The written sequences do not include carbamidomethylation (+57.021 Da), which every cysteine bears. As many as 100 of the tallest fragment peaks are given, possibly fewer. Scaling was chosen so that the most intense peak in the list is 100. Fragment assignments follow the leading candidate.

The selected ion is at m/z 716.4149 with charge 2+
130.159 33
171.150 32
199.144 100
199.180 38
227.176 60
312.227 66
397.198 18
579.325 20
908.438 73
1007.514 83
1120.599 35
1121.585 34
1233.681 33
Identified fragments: 579.325 -> y5 | 908.438 -> y8 | 1007.514 -> y9 | 1120.599 -> y10 | 1233.681 -> y11 | 199.144 -> b2 | 312.227 -> b3 | 171.150 -> a2 | 199.180 -> IL-CO internal | 227.176 -> IL internal
First choice: VVILVDDVLFSGR (confidence 90%)
Mods: none
Chemical formula: C66H110N16O19
Calculated mass: 1430.8133 Da
Bonds covered: 5 of 12
Protein match: Bifunctional protein PyrR (pyrR, A0A9R0U820)
Protein positions: 112-124
Organism: Amycolatopsis mediterranei
Precursor neutral mass: 1430.815 Da
Order not fixed by the main ion series: D6-V8, L9-R13

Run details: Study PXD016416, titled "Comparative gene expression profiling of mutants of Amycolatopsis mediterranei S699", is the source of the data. Sample: Amycolatopsis mediterranei S699. Conditions of this sample: material: cells. The protease here was trypsin. What were the spectra measured on? Q Exactive.